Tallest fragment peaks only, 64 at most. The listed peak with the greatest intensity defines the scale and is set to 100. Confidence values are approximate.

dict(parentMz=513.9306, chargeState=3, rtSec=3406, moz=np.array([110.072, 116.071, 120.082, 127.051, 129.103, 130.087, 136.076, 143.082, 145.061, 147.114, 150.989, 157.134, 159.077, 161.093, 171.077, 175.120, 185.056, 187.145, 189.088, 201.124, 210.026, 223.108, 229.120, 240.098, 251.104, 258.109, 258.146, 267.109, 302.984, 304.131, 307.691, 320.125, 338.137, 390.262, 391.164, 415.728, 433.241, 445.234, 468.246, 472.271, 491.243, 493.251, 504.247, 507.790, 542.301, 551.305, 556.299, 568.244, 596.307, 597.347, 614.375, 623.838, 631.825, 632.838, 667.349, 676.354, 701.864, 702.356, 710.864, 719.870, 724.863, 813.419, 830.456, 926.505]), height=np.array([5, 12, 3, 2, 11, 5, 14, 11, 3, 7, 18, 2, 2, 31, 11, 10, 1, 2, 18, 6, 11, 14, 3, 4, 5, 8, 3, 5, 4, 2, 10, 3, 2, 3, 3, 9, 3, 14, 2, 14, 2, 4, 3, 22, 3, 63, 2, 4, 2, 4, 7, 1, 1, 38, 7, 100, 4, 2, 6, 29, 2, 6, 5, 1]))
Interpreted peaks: 136.076 imm(Y) | 159.077 int. SA | 161.093 a2 | 171.077 b2-H2O | 175.120 y1 | 189.088 b2 | 201.124 int. LS | 223.108 int. SY-CO | 251.104 int. SY | 258.109 b3-H2O | 307.691 y5++ | 320.125 int. SSY-H2O | 338.137 int. SSY | 415.728 y7++ | 472.271 y8++ | 507.790 y9++ | 542.301 y10-H2O++ | 551.305 y10++ | 597.347 y5-NH3 | 614.375 y5 | 623.838 y11-H2O++ | 632.838 y11++ | 667.349 y12-H2O++ | 676.354 y12++ | 710.864 y13-H2O++ | 719.870 y13++ | 813.419 y7-NH3 | 830.456 y7 | 926.505 y8-NH3
Putative IDs:
- TSSYSALSEPSRVR (prob. 99%)
Theoretical neutral mass: 1538.7689 Da; Protein match: Enoyl-[acyl-carrier-protein] reductase, mitochondrial (Mecr, Q9DCS3); Position in protein: 31-44; Taxon: Mus musculus; Order not fixed by the main ion series: S8-E9, P10-V13

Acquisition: The sample originates from Mus musculus. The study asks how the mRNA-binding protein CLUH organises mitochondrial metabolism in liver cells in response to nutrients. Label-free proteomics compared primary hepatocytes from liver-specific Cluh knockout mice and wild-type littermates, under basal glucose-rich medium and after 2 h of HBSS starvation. Recorded for this sample: material: primary hepatocytes; genotype: liver-specific Cluh knockout. Protease for the digest: trypsin. Acquired on Q Exactive with HCD.